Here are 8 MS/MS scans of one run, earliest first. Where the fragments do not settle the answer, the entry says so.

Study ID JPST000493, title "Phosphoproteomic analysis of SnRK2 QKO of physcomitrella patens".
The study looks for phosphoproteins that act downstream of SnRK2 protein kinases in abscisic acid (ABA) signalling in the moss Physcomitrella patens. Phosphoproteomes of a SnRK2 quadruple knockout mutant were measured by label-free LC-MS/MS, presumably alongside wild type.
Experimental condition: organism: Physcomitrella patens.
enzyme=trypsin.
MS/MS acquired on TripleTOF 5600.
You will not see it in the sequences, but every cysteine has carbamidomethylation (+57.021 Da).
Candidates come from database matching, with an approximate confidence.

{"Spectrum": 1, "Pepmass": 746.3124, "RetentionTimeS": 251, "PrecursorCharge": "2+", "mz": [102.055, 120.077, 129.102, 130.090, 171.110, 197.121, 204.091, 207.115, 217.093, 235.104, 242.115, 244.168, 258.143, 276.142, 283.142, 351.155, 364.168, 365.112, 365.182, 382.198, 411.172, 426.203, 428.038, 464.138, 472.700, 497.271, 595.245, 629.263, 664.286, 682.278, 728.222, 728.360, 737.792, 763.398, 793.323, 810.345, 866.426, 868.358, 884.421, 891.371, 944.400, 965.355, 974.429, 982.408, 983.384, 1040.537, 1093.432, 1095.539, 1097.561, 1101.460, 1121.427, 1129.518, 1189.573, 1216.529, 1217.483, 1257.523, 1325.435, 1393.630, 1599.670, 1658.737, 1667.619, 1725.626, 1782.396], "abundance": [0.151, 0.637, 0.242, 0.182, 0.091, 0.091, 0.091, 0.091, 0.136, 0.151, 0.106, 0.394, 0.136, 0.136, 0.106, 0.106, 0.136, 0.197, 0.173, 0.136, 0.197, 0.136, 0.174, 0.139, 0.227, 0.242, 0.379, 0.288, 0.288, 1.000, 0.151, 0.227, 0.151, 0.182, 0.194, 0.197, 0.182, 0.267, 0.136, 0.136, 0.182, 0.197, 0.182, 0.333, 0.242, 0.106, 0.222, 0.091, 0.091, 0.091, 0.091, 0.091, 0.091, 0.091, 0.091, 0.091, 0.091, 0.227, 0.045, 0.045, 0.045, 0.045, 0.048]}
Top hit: FSFQNGESPSS[Phospho]PK
Certainty: 0.90
Other contenders: FSFQNGESPS[Phospho]SPK (0.05)
Theoretical neutral mass: 1490.6079 Da; Mass error: +1.6 ppm; Bonds covered: 6 of 12
Explained peaks under the best match:
102.055 E immonium
129.102 y(1)-H2O
207.115 a(2)
217.093 b(2)-H2O
235.104 b(2)
244.168 y(2)
364.168 b(3)-H2O
411.172 y(3)
497.271 y(5)-H3PO4
595.245 y(5)
629.263 y(11)^2
664.286 b(6)-NH3
682.278 y(6)
737.792 precursor-NH3^2
793.323 b(7)-NH3
810.345 b(7)
868.358 y(8)
884.421 y(9)-H3PO4
965.355 y(9)-NH3
1093.432 y(10)-NH3
1257.523 y(11)

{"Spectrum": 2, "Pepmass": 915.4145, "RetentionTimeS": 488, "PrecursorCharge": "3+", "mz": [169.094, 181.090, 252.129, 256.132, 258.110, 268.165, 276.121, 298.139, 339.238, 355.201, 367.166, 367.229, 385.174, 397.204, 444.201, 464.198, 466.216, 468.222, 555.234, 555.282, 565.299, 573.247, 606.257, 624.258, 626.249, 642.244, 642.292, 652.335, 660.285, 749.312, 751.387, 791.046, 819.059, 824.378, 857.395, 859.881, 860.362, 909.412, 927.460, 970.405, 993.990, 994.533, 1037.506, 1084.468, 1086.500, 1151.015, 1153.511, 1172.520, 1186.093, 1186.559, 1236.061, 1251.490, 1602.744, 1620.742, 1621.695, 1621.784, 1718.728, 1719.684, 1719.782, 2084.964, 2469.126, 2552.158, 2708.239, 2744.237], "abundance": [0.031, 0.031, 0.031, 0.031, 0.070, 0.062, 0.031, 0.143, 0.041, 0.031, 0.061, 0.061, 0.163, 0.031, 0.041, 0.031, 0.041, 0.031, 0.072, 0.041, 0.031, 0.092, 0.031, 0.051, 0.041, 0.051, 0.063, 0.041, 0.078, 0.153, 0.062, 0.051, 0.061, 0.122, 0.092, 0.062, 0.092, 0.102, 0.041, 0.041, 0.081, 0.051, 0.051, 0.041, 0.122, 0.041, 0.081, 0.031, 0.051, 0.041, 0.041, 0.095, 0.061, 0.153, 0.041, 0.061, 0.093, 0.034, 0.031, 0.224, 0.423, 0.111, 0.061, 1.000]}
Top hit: SSTPAESPAVVPVAEAPSHT[Phospho]PTSDSDK
Certainty: 0.55
Other contenders: SSTPAESPAVVPVAEAPSHTPTS[Phospho]DSDK (0.15); SSTPAESPAVVPVAEAPS[Phospho]HTPTSDSDK (0.10); SSTPAESPAVVPVAEAPSHTPT[Phospho]SDSDK (0.05)
Explained peaks under the best match:
256.132 int. SPA
258.110 b(3)-H2O
268.165 int. PAV
276.121 b(3)
298.139 int. PAE
355.201 int. SPAV
385.174 int. PAES
444.201 b(5)
464.198 y(4)
555.234 b(6)-H2O
565.299 int. PVAEAP
573.247 b(6)
626.249 y(11)^2
660.285 b(7)
857.395 y(25)^3
859.881 y(16)^2
909.412 y(17)^2
927.460 b(10)
993.990 y(20)-H3PO4^2
1037.506 y(21)-H3PO4^2
1086.500 y(21)^2
1151.015 y(22)^2
1153.511 y(11)-H3PO4
1186.093 y(24)-H3PO4^2
1186.559 y(23)^2
1251.490 y(11)
1620.742 y(16)-H3PO4
1621.695 y(15)
1718.728 y(16)
2084.964 y(20)
2469.126 y(24)
2552.158 y(25)-H2O
2744.237 precursor

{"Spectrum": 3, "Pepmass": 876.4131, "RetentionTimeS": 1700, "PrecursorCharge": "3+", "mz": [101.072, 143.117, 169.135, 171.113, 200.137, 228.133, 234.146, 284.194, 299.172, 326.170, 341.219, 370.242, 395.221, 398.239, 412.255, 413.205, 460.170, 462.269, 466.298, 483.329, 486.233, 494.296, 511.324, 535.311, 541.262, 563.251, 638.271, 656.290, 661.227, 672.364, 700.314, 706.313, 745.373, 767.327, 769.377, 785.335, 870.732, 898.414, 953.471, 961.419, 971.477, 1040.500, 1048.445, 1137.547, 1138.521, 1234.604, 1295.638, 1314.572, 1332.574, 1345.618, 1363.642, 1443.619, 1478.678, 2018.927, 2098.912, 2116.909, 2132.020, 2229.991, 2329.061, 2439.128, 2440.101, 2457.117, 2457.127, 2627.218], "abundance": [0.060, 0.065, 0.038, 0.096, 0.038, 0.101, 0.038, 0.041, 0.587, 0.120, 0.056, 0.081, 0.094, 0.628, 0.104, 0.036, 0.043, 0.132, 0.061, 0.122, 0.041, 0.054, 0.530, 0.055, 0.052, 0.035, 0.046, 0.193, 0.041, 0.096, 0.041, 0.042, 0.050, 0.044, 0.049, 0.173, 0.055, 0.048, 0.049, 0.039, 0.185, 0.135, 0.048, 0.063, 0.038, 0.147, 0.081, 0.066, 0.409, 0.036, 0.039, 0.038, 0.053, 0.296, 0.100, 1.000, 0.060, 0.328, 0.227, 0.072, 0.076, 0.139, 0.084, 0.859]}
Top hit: AVQVLPVESQDEPPS[Phospho]PSDHSTLSK
Certainty: 0.98
Other contenders: none
Theoretical neutral mass: 2626.2164 Da; Mass error: +0.4 ppm; Bonds covered: 9 of 23
Explained peaks:
101.072 Q immonium
143.117 a(2)
171.113 b(2)
200.137 int. VQ-CO
228.133 int. VQ
234.146 y(2)
299.172 b(3)
326.170 int. PVE
341.219 int. QVL
398.239 b(4)
413.205 int. PVES
460.170 int. ESQD
483.329 a(5)
494.296 b(5)-NH3
511.324 b(5)
535.311 y(5)
541.262 int. PVESQ
656.290 int. PVESQD
661.227 int. PPS[Phospho]PSD
672.364 y(6)
769.377 y(7)-H2O
870.732 precursor-NH3^3
953.471 y(9)-H2O
971.477 y(9)
1040.500 y(10)-H3PO4
1137.547 y(11)-H3PO4
1234.604 y(12)-H3PO4
1295.638 b(12)
1314.572 y(12)-H2O
1332.574 y(12)
1363.642 y(13)-H3PO4
1443.619 y(13)-H2O
1478.678 y(14)-H3PO4
2018.927 y(19)-H3PO4
2098.912 y(19)-H2O
2116.909 y(19)
2132.020 y(20)-H3PO4
2229.991 y(20)
2329.061 y(21)
2439.128 y(22)-H2O
2440.101 y(22)-NH3
2457.117 y(22)
2627.218 precursor

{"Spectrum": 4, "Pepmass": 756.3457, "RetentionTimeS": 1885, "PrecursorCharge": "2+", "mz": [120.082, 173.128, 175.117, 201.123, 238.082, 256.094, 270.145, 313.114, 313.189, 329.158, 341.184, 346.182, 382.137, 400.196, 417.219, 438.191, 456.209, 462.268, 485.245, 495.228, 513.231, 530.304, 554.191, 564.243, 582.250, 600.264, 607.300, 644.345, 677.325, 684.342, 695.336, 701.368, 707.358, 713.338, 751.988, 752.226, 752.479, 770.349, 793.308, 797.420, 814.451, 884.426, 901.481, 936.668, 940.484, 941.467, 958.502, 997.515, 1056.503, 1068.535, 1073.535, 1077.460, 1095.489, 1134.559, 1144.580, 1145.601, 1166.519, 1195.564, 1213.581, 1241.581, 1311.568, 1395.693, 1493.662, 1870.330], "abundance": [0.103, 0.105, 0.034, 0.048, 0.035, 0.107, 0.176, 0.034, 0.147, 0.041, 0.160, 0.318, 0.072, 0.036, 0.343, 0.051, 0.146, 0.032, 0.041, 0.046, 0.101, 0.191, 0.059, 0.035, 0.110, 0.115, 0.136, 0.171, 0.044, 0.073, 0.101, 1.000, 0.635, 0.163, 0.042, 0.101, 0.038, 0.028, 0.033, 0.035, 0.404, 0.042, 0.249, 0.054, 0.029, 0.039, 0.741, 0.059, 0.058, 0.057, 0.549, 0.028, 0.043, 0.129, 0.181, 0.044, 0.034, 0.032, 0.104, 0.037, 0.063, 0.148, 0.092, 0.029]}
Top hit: SLS[Phospho]ADGSLGNLAGNR
Certainty: 0.99
Other contenders: none
Theoretical neutral mass: 1510.6777 Da; Mass error: -0.6 ppm; Bonds covered: 12 of 14
Explained peaks:
173.128 a(2)
175.117 y(1)
201.123 b(2)
270.145 b(3)-H3PO4
329.158 y(3)-NH3
341.184 b(4)-H3PO4
346.182 y(3)
400.196 y(4)-NH3
417.219 y(4)
456.209 b(5)-H3PO4
513.231 b(6)-H3PO4
530.304 y(5)
554.191 b(5)
600.264 b(7)-H3PO4
607.300 y(13)-H3PO4^2
644.345 y(6)
684.342 y(7)-NH3
701.368 y(7)
707.358 precursor-H3PO4^2
713.338 b(8)-H3PO4
793.308 b(8)-H2O
797.420 y(8)-NH3
814.451 y(8)
901.481 y(9)
940.484 y(10)-H2O
941.467 y(10)-NH3
958.502 y(10)
1056.503 y(11)-NH3
1068.535 b(12)-H3PO4
1073.535 y(11)
1077.460 b(11)-H2O
1144.580 y(12)
1166.519 b(12)
1213.581 y(13)-H3PO4
1311.568 y(13)

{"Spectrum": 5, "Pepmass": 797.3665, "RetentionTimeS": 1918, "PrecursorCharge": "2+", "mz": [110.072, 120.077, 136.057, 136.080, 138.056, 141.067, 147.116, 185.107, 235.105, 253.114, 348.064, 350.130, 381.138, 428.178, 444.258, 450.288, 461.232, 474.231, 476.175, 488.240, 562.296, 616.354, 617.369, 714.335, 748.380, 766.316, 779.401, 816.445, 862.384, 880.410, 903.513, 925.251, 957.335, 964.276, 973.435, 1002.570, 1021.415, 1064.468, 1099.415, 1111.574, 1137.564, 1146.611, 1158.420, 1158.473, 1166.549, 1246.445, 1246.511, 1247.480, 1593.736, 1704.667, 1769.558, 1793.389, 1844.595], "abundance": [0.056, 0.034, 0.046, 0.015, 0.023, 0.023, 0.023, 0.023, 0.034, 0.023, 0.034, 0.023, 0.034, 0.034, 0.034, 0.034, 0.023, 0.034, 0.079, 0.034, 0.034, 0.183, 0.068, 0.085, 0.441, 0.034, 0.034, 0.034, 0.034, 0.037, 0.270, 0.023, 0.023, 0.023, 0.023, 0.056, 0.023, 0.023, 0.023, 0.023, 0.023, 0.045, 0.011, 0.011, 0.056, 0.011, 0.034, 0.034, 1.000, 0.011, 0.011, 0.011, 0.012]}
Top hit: FSDGSVSSLPS[Phospho]FRK
Certainty: 0.90
Other contenders: none
Theoretical neutral mass: 1592.7236 Da; Mass error: -3.2 ppm; Bonds covered: 4 of 13
Explained peaks:
235.105 b(2)
350.130 b(3)
450.288 y(3)
476.175 b(5)-H2O
616.354 y(5)-H3PO4
714.335 y(5)
748.380 precursor-H3PO4^2
862.384 b(9)-H2O
880.410 b(9)
903.513 y(8)-H3PO4
1002.570 y(9)-H3PO4
1146.611 y(11)-H3PO4
1593.736 precursor

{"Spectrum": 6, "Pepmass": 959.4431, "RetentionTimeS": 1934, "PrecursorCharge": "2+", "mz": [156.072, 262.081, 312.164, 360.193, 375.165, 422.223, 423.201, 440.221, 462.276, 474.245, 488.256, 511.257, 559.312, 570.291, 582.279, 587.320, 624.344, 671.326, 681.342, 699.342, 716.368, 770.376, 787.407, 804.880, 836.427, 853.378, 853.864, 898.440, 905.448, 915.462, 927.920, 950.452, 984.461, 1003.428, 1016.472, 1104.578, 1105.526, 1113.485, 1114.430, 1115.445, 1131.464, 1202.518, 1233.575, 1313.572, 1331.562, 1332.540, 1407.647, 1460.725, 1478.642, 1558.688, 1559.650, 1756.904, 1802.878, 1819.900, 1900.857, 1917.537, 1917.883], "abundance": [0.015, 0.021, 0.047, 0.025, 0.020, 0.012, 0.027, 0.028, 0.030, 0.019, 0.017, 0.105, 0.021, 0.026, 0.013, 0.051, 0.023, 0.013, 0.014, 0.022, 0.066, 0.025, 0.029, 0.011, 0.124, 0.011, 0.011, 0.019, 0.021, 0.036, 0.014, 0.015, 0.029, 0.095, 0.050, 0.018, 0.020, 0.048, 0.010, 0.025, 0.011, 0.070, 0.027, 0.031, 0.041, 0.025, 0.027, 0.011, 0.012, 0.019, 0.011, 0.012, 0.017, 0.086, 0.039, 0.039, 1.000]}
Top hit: M[Oxidation]VVLQAEQS[Phospho]YLNEAAR
Certainty: 0.45
Other contenders: M[Oxidation]VVLQEAQS[Phospho]YLNEAAR (0.40); M[Oxidation]VLVQAEQS[Phospho]YLNEAAR (0.05)
Explained peaks under the best match:
570.291 b(5)-NH3
587.320 b(5)
770.376 b(7)-NH3
787.407 b(7)
836.427 y(7)
898.440 b(8)-NH3
905.448 y(8)-H3PO4
915.462 b(8)
950.452 precursor-H2O^2
1003.428 y(8)
1113.485 y(9)-H2O
1233.575 y(11)-H3PO4
1313.572 y(11)-H2O
1331.562 y(11)
1917.883 precursor

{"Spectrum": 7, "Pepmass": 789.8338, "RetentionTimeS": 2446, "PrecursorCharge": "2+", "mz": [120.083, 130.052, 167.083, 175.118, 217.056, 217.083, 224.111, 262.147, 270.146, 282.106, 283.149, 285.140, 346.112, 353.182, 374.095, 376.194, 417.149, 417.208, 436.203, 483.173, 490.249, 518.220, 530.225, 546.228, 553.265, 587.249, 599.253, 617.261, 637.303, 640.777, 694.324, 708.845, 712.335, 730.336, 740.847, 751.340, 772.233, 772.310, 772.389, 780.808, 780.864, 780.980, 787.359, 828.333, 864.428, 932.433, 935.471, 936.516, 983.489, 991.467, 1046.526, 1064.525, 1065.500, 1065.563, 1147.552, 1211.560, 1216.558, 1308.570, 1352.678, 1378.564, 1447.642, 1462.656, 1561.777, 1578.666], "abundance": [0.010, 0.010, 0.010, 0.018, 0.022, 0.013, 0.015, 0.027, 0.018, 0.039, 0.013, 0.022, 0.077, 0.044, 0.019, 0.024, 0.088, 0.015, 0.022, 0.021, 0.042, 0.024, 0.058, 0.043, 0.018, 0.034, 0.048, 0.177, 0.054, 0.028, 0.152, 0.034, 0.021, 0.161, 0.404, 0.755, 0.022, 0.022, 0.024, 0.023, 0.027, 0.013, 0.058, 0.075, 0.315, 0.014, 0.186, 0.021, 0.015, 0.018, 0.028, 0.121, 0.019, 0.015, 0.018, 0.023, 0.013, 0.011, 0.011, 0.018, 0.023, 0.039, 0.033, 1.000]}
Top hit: SLS[Phospho]M[Oxidation]EALGGFNNSR
Certainty: 0.60
Other contenders: S[Phospho]LSM[Oxidation]EALGGFNNSR (0.40)
Explained peaks under the best match:
120.083 F immonium
175.118 y(1)
262.147 y(2)
270.146 b(3)-H3PO4
376.194 y(3)
546.228 b(5)-H3PO4
617.261 b(6)-H3PO4
637.303 y(5)
640.777 y(12)-H3PO4^2
694.324 y(6)
730.336 b(7)-H3PO4
740.847 precursor-H3PO4^2
751.340 y(7)
787.359 b(8)-H3PO4
828.333 b(7)
864.428 y(8)
935.471 y(9)
991.467 b(10)-H3PO4
1064.525 y(10)
1147.552 y(11)-CH4SO
1211.560 y(11)
1378.564 y(12)
1578.666 precursor

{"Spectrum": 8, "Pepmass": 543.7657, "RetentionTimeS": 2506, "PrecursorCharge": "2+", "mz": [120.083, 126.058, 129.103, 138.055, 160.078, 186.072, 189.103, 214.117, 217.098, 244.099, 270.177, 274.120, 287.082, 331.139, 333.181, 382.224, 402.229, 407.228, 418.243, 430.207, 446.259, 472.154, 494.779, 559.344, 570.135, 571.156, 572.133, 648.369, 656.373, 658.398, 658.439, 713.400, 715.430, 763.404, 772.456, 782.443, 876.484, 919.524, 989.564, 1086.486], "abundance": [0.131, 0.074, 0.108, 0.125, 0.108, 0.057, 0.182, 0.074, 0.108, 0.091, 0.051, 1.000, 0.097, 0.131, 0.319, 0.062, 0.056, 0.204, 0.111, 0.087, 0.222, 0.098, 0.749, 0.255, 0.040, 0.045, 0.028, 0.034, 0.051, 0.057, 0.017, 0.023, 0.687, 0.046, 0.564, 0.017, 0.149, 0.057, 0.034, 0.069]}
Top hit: S[Phospho]FGGVIIGEK
Certainty: 0.99
Other contenders: none
Theoretical neutral mass: 1085.5158 Da; Mass error: +0.9 ppm; Bonds covered: 6 of 9
Explained peaks:
120.083 F immonium
129.103 y(1)-H2O
214.117 int. GGV
217.098 b(2)-H3PO4
274.120 b(3)-H3PO4
287.082 a(2)
331.139 b(4)-H3PO4
333.181 y(3)
430.207 b(5)-H3PO4
446.259 y(4)
494.779 precursor-H3PO4^2
559.344 y(5)
656.373 b(7)-H3PO4
713.400 b(8)-H3PO4
715.430 y(7)
772.456 y(8)
919.524 y(9)